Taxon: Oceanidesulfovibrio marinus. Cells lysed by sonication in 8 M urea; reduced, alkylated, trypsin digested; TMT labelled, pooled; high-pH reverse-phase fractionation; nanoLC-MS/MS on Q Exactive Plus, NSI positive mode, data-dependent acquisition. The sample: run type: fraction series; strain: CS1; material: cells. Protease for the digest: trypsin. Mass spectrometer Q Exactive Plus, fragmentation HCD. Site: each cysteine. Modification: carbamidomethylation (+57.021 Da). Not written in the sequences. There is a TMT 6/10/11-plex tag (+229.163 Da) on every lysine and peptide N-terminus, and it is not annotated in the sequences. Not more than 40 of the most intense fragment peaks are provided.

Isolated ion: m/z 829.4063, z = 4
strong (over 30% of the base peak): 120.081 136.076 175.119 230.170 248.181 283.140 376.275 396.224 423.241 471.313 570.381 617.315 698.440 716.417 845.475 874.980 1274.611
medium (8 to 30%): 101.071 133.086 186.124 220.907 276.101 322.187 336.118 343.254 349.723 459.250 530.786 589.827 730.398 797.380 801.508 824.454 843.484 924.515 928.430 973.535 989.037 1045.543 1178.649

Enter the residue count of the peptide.
Length: 27 residues.

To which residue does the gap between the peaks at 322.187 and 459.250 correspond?
The gap amounts to 137.063; the matching residue is histidine (H) at residue mass 137.059.

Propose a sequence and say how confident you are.
LQVQM[Oxidation]QSGENVFDGYVNDSDLIGTHFR
Match confidence: 0.99

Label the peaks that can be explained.
y1 = 175.12, y2 = 322.19, y3 = 459.25, y5 = 617.32, y6 = 730.40, y7 = 843.48, y9 = 1045.54, y11 = 1274.61, y14++ = 797.38, y16++ = 928.43, b1 = 343.25, b2 = 471.31, b3 = 570.38, b4 = 698.44, b5 = 845.48, b6 = 973.54, internal QM[Oxidation] = 276.10, internal DGY = 336.12, Q immonium = 101.07, F immonium = 120.08, Y immonium = 136.08, tag ion = 230.17

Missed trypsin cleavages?
The peptide contains none.

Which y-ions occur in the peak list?
y1, y2, y3, y5, y6, y7, y9, y11, y14 and y16.

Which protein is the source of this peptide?
Carbohydrate ABC transporter substrate-binding protein (DQK91_16830, A0A6P1ZCR0), residues 115 to 141; number of other genes with the same peptide: 1.

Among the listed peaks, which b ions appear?
b1, b2, b3, b4, b5 and b6.